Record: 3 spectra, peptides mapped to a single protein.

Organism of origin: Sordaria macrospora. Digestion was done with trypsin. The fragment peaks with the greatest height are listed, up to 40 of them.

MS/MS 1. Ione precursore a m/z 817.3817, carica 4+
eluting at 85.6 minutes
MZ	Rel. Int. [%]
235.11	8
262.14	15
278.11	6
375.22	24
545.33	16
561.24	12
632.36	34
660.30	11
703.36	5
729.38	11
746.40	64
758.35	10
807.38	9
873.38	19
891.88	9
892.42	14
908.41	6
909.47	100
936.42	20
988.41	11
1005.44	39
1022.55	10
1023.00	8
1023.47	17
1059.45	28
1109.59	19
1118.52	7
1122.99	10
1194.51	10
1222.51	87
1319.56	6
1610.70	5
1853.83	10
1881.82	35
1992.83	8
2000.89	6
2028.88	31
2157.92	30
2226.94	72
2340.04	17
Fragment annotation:
- y2, 262.14
- y3, 375.22
- y5, 545.33
- y6, 632.36
- y7, 746.40
- y8, 909.47
- y9, 1022.55
- y10, 1109.59
- y19++, 1023.00
- b2, 235.11
- b7, 758.35
- b8, 873.38
- b9, 1059.45
- b10, 1222.51
- b11, 1319.56
- b14, 1610.70
- b16++, 891.88
- b17, 1881.82
- b18, 2028.88
- b19, 2157.92
- b20++, 1122.99
- y7-NH3, 729.38
- b20-H2O, 2226.94
- b21-H2O, 2340.04
- a10, 1194.51
- a17, 1853.83
- a18, 2000.89
- int YN, 278.11
- int PPGHGD, 561.24
Matches:
1) SFDSALHDWYPPGHGDVFESLYNSGILDK (near certain, 99%)

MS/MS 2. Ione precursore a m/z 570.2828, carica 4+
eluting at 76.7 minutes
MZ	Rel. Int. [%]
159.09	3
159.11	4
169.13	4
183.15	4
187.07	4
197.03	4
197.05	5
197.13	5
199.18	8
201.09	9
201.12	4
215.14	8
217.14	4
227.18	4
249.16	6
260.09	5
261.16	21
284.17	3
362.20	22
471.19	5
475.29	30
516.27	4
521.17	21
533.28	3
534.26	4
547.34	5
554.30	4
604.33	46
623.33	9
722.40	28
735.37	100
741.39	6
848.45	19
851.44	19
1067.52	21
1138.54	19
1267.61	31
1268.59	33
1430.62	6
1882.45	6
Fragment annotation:
- y2, 261.16
- y3, 362.20
- y4, 475.29
- y5, 604.33
- y6, 735.37
- y7, 848.45
- b2, 227.18
- b5, 623.33
- b6, 722.40
- b7, 851.44
- b9, 1067.52
- b9++, 534.26
- b10, 1138.54
- b11, 1267.61
- a2, 199.18
- int DA, 187.07
- int LT-H2O, 197.13
- int AE, 201.09
- int LT, 215.14
Matches:
1) ILQHMVETDAEYIMELTNK (near certain, 99%)

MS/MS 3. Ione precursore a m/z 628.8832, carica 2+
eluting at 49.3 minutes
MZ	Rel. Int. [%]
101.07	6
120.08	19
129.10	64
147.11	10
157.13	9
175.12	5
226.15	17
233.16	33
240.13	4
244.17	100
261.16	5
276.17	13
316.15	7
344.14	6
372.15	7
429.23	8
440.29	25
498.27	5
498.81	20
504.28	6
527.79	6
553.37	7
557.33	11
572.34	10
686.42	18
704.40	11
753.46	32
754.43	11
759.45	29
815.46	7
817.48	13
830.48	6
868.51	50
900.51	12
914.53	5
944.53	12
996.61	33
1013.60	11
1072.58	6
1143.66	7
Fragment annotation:
- y1, 147.11
- y2, 244.17
- y4, 440.29
- y5, 553.37
- y8, 868.51
- y9, 996.61
- y9++, 498.81
- y10++, 572.34
- b2, 261.16
- b4, 504.28
- b6, 704.40
- b7, 817.48
- b8, 914.53
- b9, 1013.60
- y1-H2O, 129.10
- y2-H2O, 226.15
- a2, 233.16
- int FK, 276.17
- int DSL, 316.15
- int DSLL, 429.23
- Imm-F, 120.08
Matches:
1) IFKDSLLPVPK (near certain, 99%)
Another precursor seems to contribute: AIQNAPQVLFR (2+, m/z 628.86): y1 175.12, b5 498.27, y6 759.45, y7 830.48, y8 944.53, y9 1072.58

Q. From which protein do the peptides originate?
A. UTP--glucose-1-phosphate uridylyltransferase (SMACR_04810, A0A8S8ZWD4).

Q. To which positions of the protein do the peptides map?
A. IFKDSLLPVPK (212-222), SFDSALHDWYPPGHGDVFESLYNSGILDK (223-251), ILQHMVETDAEYIMELTNK (276-294).

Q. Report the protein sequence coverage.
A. 12% of the protein: 59 of 497 residues.